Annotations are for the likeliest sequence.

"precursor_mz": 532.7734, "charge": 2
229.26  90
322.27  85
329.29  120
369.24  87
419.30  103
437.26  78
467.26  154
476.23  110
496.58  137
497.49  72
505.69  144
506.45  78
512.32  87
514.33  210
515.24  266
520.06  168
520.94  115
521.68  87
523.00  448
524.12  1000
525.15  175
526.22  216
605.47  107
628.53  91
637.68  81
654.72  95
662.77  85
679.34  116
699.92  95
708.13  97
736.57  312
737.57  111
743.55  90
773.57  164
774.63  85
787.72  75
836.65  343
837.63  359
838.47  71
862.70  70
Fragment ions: y2 at 322.27 | b4 at 329.29 | y3-H2O or y7^2 at 419.30 | y3 at 437.26 | y8^2 at 476.23 | b6 at 515.24 | prec-H2O^2 at 524.12 | b7 at 628.53 | y5 at 679.34 | y6 at 736.57 | y6+i at 737.57 | b8 at 743.55 | y7 at 837.63 | y7+i at 838.47 | a9 at 862.70
Possible peptides:
#1 GGLTGELDFR, probability 99%
Molecular formula: C46H73N13O16
Calculated mass: 1063.5298 Da
Cleavages seen: 7 of 9
Measured neutral mass: 1063.532 Da

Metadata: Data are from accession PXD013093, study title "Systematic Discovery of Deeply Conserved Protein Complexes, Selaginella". Sample from Selaginella moellendorffii. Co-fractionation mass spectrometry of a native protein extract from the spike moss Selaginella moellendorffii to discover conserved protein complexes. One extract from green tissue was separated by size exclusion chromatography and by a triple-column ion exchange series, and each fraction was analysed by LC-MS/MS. Experimental condition: run type: fraction series; material: green tissue; extract: native protein extract, size exclusion chromatography; fraction: SEC fraction 12. The sample was digested using trypsin. Spectra were acquired on Orbitrap Fusion Lumos. MS2 resolution: low (0.5 m/z tolerance).